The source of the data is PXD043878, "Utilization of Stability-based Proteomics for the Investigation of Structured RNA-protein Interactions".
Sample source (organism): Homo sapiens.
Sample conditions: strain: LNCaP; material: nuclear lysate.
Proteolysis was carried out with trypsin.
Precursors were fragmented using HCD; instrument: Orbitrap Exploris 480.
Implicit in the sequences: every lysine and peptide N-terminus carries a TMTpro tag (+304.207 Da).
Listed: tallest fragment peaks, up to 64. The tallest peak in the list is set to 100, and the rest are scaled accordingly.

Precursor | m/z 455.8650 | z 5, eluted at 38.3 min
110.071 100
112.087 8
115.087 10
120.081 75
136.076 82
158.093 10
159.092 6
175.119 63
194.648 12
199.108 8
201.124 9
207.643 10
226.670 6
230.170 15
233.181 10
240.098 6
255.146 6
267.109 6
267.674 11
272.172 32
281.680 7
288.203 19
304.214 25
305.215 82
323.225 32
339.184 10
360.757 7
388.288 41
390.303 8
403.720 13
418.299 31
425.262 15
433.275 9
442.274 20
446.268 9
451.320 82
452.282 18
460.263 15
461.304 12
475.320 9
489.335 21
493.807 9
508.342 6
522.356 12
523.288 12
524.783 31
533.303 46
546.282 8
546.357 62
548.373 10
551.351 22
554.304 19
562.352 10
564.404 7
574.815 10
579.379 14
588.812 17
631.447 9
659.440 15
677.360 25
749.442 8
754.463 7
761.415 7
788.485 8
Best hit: SEREIEQLKEHLR
Reliability: 99%
Mods: only the fixed ones
Molecular formula: C86[13C]14H169N25[15N]4O30
Theoretical neutral mass: 2274.2941 Da
Matched intensity: 30%
Cleavages seen: 9 of 12
Observed mass: 2274.289 Da
Residues the ladder does not order: S1-E4
Ions assigned: 110.071 = H immonium; 112.087 = R-NH3 immonium; 158.093 = y1-NH3; 175.119 = y1; 288.203 = y2; 305.215 = intact tag; 403.720 = b4++; 425.262 = y3; 460.263 = b5++; 493.807 = y5++; 524.783 = b6++; 554.304 = y4; 588.812 = b7++